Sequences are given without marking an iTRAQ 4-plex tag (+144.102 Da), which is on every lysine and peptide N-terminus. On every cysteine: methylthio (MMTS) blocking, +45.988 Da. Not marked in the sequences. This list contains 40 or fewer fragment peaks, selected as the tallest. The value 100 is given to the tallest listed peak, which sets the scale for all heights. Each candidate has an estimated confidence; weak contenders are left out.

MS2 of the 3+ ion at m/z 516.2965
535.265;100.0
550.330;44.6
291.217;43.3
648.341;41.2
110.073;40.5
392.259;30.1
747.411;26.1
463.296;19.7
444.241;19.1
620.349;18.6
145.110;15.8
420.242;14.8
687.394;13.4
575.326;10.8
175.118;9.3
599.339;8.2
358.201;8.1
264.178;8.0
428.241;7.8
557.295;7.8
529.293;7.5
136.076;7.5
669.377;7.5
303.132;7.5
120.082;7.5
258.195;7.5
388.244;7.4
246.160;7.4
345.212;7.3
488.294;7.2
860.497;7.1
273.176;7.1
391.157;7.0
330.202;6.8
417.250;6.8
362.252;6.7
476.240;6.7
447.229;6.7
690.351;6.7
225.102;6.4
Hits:
#1 FGADLVIHSATK - 99%
Elemental formula: C65[13C]6H115N17[15N]2O19 | Precursor error: -5.3 ppm | Species: Acidithiobacillus ferrooxidans | Precursor neutral mass: 1545.868 Da | Residues whose order the peaks leave open: F1-A3
Interpreted peaks: immonium H = 110.073 | immonium F = 120.082 | intact tag = 145.110 | a1 = 264.178 | y1 = 291.217 | y2 = 392.259 | b3 = 420.242 | y3 = 463.296 | b4 = 535.265 | y4 = 550.330 | a5 = 620.349 | b5 = 648.341 | y5-H2O = 669.377 | y5 = 687.394 | b6 = 747.411 | b7 = 860.497

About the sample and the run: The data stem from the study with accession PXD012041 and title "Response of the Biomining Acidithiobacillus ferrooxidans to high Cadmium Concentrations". The sample comes from Acidithiobacillus ferrooxidans ATCC 53993. Recorded for this sample: strain: ATCC 53993; material: cells; itraq mix: control (114), adapted to 100 mM CdSO4 (115), 60 min shock in 75 mM CdSO4 (116). Proteins were subjected to digestion with trypsin. Instrument: TripleTOF 5600.